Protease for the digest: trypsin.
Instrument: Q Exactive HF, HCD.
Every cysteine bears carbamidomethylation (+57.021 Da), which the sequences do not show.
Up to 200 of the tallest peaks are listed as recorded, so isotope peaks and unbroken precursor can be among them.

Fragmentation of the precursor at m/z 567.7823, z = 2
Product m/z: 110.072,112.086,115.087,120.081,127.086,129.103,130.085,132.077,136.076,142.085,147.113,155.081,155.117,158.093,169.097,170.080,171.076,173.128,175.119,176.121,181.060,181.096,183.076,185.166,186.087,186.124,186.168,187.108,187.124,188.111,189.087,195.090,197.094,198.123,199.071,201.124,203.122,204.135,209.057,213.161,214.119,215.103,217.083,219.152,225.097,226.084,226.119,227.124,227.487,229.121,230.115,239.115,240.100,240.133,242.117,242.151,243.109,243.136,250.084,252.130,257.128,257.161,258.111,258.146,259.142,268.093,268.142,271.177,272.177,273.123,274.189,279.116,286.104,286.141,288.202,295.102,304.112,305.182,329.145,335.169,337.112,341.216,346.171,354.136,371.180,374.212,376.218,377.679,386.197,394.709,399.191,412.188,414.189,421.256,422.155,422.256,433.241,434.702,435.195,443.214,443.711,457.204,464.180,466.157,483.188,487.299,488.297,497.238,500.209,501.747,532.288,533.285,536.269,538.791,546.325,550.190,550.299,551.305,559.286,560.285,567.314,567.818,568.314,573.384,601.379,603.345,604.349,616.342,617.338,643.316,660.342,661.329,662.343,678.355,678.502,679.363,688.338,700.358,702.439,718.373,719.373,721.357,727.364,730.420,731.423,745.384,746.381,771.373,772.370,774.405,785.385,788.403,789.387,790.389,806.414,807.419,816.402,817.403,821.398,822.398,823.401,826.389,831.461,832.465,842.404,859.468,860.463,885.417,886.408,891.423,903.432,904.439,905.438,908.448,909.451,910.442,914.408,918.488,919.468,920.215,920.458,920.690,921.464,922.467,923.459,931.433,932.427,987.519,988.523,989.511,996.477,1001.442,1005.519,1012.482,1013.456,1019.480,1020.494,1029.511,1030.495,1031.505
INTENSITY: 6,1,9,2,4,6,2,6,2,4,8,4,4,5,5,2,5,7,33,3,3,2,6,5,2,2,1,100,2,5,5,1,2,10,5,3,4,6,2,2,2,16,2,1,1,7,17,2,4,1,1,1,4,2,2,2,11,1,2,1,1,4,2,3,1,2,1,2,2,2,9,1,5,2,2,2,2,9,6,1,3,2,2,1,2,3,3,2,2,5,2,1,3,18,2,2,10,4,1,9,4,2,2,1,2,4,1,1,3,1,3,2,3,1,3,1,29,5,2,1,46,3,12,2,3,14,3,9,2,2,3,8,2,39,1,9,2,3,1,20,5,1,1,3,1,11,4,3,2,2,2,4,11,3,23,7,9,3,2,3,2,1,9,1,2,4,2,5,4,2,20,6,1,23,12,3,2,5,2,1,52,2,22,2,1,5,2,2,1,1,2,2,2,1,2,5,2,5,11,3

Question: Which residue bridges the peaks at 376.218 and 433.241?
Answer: The match is glycine (G): gap 57.023, residue mass 57.021.

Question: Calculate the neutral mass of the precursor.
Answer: (m/z − 1.00728) × 2 = 1133.550 Da.

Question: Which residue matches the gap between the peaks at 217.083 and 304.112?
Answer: The distance between the peaks is 87.029, which fits the residue mass of serine (S), 87.032.

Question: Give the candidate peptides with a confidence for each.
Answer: ESSLDGLGATGK 0.99

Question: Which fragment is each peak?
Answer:
m/z 129.103: y1-H2O
m/z 130.085: y1-NH3
m/z 147.113: y1
m/z 186.124: y2-H2O
m/z 187.108: y2-NH3
m/z 188.111: y2-NH3 13C
m/z 189.087: a2
m/z 199.071: b2-H2O
m/z 204.135: y2
m/z 217.083: b2
m/z 230.115: internal-GAT
m/z 242.151: internal-LGA
m/z 286.104: b3-H2O
m/z 286.141: internal-LDG
m/z 304.112: b3
m/z 305.182: y3
m/z 376.218: y4
m/z 399.191: b4-H2O
m/z 433.241: y5
m/z 546.325: y6
m/z 603.345: y7
m/z 604.349: y7 13C
m/z 700.358: y8-H2O
m/z 718.373: y8
m/z 719.373: y8 13C
m/z 831.461: y9
m/z 832.465: y9 13C
m/z 918.488: y10
m/z 931.433: b10
m/z 987.519: y11-H2O
m/z 988.523: y11-H2O 13C
m/z 1005.519: y11
Probable second peptide in the scan: DVNQQEFVR, 2+, precursor 567.78. Ions: y1 175.119, b2 215.103, y2 274.189, b3 329.145, y3 421.256, b4 457.204, y4 550.299, y5 678.355, y6 806.414, y7 920.458